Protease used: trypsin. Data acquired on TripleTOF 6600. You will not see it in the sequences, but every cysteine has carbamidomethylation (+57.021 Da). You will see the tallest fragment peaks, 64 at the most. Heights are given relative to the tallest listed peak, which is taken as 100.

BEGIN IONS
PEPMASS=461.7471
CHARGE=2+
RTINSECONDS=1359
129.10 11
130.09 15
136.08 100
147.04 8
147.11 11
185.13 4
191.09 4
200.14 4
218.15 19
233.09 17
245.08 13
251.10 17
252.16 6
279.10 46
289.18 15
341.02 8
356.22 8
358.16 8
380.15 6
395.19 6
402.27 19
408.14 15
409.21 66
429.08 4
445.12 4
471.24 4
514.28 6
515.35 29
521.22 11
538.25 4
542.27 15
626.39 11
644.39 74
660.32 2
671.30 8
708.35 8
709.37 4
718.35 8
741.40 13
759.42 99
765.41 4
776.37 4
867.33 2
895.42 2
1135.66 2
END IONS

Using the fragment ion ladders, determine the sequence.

Precursor record: m/z 461.7471 | charge 2+ | neutral mass 921.480 Da.

The y series is read from the C-terminus and starts from water plus a proton (19.018):
y1 147.11: +128.09 = K
y2 218.15: +71.04 = A
y3 289.18: +71.03 = A
y4 402.27: +113.09 = L/I
y5 515.35: +113.08 = L/I
y6 644.39: +129.04 = E
y7 759.42: +115.03 = D
Subtract the last y ion from the whole peptide (MH+): 163.07 = Y

We read the b series from the N-terminus, starting from a proton (1.007):
b2 279.10: +278.09 = a gap, perhaps D + Y, or F + M, or M + M(+15.99)
b3 408.14: +129.04 = E
b4 521.22: +113.08 = L/I
b ion 776.37: +255.15 = a gap, perhaps R + V
Between the last b ion and the whole peptide (MH+ - H2O): 128.11 = K

The sequence assigned to this spectrum is YDELLAAK, and its computed mass is 921.481 Da. These steps cannot tell L from I.

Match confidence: 99%
Marked peaks:
129.10 y(1)-H2O
130.09 y(1)-NH3
136.08 Imm-Y
147.11 y(1)
185.13 int. LA
200.14 y(2)-H2O
218.15 y(2)
245.08 int. DE
251.10 a(2)
279.10 b(2)
289.18 y(3)
356.22 int. ELL
358.16 int. DEL
380.15 a(3)
402.27 y(4)
408.14 b(3)
471.24 int. DELL
515.35 y(5)
521.22 b(4)
626.39 y(6)-H2O
644.39 y(6)
741.40 y(7)-H2O
759.42 y(7)
776.37 b(7)